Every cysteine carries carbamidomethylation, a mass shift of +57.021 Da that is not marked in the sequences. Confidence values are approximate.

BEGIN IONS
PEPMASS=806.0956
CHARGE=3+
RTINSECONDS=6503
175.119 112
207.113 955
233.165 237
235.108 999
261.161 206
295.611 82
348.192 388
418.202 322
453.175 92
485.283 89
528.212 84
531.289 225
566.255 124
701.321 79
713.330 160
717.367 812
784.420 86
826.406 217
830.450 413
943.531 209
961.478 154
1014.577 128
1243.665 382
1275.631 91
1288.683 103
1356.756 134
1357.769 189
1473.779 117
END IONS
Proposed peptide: AYIFIDEAHITQALIWLS(+27.99)QR
Match confidence: 85%
Alternative assignments: none found
Modifications: formylation on S18
Elemental formula: C113H170N28O31
Monoisotopic mass: 2415.2587 Da
Error: +2.6 ppm
Backbone bonds with an ion: 11 of 19
From protein: Alpha-2-macroglobulin (A2M, P01023)
Organism: Homo sapiens
Precursor neutral mass: 2415.265 Da
Stretches of unproven order: A1-Y2, F4-H9, T11-Q12, S18-Q19
Fragment annotation:
175.12 y1
418.20 y3
531.29 y4
717.37 y5
830.45 y6
943.53 y7
1014.58 y8
1243.67 y10
1356.76 y11
235.11 b2
348.19 b3
207.11 a2
233.17 internal IF-28
261.16 internal IF
453.18 internal DEAH
1357.77 y11 iso1

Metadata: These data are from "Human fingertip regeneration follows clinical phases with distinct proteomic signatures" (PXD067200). Species sampled: Homo sapiens. Sample conditions: material: wound fluid; clinical group: fingertip amputation wound; treatment: silicone finger cap. The digesting enzyme was trypsin. The mass spectrometer used for acquisition was Q Exactive HF.